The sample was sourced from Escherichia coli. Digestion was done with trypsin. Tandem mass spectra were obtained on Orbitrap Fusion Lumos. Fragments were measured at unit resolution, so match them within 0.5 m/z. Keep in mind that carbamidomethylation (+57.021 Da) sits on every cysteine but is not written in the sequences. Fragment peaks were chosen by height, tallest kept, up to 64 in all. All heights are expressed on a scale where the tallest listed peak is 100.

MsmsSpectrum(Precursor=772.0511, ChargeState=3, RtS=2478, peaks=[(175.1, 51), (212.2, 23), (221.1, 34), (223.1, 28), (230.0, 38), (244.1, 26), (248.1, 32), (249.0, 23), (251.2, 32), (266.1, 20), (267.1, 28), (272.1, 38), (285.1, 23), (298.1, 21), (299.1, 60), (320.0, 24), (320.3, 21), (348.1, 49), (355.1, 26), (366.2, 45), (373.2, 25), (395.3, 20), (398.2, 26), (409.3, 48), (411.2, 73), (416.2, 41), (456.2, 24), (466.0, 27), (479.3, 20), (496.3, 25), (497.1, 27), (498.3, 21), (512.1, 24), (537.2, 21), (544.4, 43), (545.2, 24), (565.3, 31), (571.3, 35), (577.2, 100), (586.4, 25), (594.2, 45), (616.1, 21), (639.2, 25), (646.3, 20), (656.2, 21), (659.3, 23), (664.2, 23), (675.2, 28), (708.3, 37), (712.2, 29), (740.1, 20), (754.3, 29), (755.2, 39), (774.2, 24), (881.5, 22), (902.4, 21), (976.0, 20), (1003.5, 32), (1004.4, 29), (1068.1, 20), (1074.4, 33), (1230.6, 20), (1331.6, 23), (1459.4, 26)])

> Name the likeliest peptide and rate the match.
ICHLNNCATGVATQDDKLRK (prob. 99%)

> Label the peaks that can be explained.
285.1 -> y2-18 | 398.2 -> y3-18 | 411.2 -> b3 | 416.2 -> y3 | 496.3 -> a4 | 544.4 -> y4 | 571.3 -> b10^2 | 616.1 -> y11^2 | 656.2 -> b12^2 | 659.3 -> y5 | 902.4 -> y7 | 1003.5 -> y8 | 1074.4 -> y9 | 1230.6 -> y11 | 1331.6 -> y12

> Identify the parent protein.
Glutamate synthase [NADPH] large chain (gltB, P09831), residues 1107 to 1126.

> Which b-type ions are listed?
b3, b10 and b12.

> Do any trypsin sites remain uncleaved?
The count is 2, after K17 and R19.